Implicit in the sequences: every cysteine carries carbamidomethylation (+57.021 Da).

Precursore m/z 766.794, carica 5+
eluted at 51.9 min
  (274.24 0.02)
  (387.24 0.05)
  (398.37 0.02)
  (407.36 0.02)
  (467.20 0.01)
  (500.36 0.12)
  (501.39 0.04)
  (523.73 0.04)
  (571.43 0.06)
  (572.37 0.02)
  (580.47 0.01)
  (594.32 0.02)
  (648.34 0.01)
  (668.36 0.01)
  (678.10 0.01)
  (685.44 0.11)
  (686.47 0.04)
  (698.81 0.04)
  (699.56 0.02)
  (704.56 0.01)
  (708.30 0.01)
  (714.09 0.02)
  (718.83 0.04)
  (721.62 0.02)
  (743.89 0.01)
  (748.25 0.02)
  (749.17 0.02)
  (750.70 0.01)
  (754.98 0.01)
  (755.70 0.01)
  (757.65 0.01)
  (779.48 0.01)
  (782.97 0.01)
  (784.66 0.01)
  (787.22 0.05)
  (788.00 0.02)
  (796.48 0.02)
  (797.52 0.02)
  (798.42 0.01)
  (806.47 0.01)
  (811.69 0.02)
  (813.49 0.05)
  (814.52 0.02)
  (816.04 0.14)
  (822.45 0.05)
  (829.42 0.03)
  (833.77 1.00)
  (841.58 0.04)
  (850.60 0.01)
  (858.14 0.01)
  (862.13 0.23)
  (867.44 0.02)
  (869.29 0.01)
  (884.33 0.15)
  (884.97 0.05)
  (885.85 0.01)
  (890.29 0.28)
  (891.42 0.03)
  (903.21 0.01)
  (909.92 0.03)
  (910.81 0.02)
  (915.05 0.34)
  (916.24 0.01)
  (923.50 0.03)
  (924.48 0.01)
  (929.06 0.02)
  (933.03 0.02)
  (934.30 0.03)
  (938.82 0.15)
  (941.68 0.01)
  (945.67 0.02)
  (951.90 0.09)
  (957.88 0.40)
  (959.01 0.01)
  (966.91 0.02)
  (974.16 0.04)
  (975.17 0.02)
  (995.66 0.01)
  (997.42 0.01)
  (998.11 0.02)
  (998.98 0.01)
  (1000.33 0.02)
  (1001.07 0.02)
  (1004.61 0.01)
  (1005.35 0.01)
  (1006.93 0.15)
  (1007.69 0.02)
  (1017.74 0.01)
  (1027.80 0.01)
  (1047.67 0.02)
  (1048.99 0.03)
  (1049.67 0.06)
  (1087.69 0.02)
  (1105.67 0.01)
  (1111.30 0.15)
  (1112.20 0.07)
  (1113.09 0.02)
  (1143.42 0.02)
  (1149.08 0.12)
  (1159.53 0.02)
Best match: unknown

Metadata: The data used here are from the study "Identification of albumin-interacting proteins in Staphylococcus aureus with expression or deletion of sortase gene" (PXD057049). Sampled organism(s): Staphylococcus aureus. Sample details: genotype: wild type; treatment: albumin bait; extract: albumin pull-down. Protease used: trypsin. Recorded with CID fragmentation (instrument: LTQ Orbitrap Elite). Fragment tolerance: 0.5 m/z.